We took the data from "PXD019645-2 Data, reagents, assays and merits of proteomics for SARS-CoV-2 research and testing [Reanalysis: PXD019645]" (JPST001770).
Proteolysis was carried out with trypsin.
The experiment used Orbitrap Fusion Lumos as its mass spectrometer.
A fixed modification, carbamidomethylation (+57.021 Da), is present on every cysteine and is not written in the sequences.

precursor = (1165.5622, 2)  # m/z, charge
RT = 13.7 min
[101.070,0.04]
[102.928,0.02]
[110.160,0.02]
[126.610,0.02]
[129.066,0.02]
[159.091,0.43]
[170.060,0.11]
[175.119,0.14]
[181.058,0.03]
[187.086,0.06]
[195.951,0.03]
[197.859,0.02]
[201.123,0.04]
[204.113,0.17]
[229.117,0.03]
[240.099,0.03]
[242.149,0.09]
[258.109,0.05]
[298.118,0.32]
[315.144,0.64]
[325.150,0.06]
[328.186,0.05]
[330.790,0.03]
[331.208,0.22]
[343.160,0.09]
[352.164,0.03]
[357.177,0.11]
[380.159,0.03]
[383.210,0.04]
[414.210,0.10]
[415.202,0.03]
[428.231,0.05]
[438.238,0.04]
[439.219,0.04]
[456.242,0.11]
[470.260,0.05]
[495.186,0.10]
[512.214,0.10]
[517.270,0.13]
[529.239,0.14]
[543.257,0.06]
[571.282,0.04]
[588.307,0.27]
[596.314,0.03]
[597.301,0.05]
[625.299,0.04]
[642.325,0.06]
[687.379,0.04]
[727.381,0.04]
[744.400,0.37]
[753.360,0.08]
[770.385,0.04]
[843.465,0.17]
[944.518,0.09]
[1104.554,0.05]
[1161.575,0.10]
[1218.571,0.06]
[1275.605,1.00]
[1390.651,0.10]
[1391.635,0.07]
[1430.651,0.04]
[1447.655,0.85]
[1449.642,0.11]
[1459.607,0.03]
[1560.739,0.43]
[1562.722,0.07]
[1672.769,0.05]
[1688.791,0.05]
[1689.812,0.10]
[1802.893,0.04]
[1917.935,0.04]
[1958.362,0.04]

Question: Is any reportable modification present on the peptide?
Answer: None.

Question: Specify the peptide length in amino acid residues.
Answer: 23 residues in total.

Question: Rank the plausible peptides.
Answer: WQVDLQLGDGGGCTVGVAGEGVR
Confidence in the match: 99%

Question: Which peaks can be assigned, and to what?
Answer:
mz,ion
101.070,immonium Q
129.066,int. AG
159.091,immonium W
175.119,y(1)
201.123,int. TV
229.117,int. DL
240.099,int. AGE-H2O
242.149,int. LQ
258.109,int. AGE
298.118,b(2)-NH3
315.144,b(2)
328.186,int. VDL
331.208,y(3)
343.160,int. QVD
357.177,int. DLQ
414.210,b(3)
456.242,int. QVDL
470.260,int. DLQL
512.214,b(4)-NH3
517.270,y(5)
529.239,b(4)
571.282,y(6)-NH3
588.307,y(6)
625.299,b(5)-NH3
642.325,b(5)
687.379,y(7)
727.381,y(8)-NH3
744.400,y(8)
753.360,b(6)-NH3
770.385,b(6)
843.465,y(9)
944.518,y(10)
1104.554,y(11)
1161.575,y(12)
1218.571,y(13)
1275.605,y(14)
1390.651,y(15)
1430.651,y(16)-NH3
1447.655,y(16)
1560.739,y(17)
1688.791,y(18)

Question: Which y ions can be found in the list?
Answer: y1, y3, y5, y6, y7, y8, y9, y10, y11, y12, y13, y14, y15, y16, y17 and y18.

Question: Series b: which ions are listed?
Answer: b2, b3, b4, b5 and b6.

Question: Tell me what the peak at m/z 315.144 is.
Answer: Peak at m/z 315.144, assigned b(2): the first 2 residues (WQ), charge 1+.

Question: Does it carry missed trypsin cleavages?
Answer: No missed cleavages.